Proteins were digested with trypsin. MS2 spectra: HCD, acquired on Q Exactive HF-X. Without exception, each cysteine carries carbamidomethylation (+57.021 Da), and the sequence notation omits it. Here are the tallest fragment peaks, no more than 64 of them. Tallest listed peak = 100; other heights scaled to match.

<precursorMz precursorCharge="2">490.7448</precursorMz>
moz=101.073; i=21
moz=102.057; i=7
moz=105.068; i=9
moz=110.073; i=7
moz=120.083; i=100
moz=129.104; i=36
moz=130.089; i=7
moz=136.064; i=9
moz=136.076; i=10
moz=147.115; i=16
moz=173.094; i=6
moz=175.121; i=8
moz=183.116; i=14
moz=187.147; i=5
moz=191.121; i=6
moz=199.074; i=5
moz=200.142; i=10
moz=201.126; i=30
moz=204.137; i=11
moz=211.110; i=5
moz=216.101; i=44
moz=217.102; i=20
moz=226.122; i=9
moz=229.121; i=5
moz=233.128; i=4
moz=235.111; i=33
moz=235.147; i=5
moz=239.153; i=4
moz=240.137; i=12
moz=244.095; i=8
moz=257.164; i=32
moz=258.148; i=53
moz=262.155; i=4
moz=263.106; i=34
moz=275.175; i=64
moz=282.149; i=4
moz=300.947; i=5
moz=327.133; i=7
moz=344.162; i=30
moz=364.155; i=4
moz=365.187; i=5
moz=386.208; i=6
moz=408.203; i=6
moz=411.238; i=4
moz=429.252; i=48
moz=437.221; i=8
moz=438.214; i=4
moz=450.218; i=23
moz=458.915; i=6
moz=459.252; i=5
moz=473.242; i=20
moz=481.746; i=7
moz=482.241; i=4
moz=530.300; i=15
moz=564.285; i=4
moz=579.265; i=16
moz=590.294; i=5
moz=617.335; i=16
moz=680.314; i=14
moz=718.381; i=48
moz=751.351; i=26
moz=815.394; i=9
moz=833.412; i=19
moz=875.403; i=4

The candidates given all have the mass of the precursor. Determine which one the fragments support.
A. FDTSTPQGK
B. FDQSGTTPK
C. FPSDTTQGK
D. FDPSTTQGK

A: FDTSTPQGK.

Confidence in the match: firm
Interpreted peaks: 101.073 imm. Q | 120.083 imm. F | 129.104 y1-18 | 130.089 y1-17 | 147.115 y1 | 204.137 y2 | 235.111 a2 | 263.106 b2 | 364.155 b3 | 408.203 y8-18^2+ | 411.238 y4-18 | 429.252 y4 | 530.300 y5 | 617.335 y6 | 718.381 y7 | 815.394 y8-18 | 833.412 y8